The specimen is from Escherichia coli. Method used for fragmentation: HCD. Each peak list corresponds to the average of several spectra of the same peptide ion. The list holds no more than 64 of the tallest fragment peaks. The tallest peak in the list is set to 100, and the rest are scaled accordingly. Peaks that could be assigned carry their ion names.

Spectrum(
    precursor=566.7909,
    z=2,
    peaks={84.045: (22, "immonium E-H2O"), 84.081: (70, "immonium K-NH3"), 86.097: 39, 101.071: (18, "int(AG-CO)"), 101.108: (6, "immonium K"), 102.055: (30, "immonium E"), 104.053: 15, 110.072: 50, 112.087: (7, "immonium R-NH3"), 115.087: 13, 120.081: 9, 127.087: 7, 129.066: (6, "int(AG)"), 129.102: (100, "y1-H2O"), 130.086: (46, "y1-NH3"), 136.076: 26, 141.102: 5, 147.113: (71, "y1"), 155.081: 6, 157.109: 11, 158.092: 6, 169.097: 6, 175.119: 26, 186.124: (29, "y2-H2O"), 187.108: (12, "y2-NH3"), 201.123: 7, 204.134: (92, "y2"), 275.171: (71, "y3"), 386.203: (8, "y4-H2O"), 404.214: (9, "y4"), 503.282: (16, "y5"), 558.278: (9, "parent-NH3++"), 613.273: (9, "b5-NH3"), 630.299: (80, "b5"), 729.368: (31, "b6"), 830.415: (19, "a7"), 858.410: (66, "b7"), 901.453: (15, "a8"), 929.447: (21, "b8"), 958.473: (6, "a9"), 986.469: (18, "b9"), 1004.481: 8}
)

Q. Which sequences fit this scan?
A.
  RWTADVEAGK	almost certain

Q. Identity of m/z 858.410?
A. The peak at m/z 858.410 is assigned to b7, which represents the first 7 residues (RWTADVE), charge 1+.